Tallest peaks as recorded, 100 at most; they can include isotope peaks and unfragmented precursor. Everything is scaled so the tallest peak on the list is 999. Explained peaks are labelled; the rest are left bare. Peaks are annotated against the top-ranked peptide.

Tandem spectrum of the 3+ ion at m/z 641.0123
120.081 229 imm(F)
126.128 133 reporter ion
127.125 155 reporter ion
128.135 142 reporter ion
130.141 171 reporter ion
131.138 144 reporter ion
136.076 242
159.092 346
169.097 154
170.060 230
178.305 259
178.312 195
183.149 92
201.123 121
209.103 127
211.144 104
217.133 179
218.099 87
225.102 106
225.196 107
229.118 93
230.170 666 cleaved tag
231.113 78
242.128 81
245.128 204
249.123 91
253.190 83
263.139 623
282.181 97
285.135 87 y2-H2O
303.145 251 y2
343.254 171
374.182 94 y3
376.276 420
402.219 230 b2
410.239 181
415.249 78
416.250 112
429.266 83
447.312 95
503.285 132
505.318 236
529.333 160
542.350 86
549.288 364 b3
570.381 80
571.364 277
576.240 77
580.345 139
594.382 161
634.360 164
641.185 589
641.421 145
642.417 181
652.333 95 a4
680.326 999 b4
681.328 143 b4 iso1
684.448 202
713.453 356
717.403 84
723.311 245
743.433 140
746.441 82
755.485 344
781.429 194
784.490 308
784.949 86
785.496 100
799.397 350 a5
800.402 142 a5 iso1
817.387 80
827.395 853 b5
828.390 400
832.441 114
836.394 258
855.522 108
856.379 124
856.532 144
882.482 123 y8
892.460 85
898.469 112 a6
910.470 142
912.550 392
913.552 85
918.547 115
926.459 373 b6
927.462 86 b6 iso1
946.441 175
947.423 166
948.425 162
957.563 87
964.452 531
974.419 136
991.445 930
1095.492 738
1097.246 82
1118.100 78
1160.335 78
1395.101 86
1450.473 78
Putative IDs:
1. (tmt)-GDFMFVIPALQVAHF, near certain
PTMs: a TMT 6/10/11-plex tag on the N-terminus
Calculated mass: 1920.0171 Da
Backbone bonds with an ion: 8 of 14
Measured neutral mass: 1920.015 Da
Cleavage: one end was not made by the enzyme
Stretches of unproven order: G1-D2, P8-V12, H14-F15

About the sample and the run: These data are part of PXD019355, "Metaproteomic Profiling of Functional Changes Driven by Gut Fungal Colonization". This sample is of Mus musculus origin. Conditions of this sample: material: jejunal tissue. Cleavage enzyme: trypsin. Run on Orbitrap Fusion Lumos, fragmented with HCD.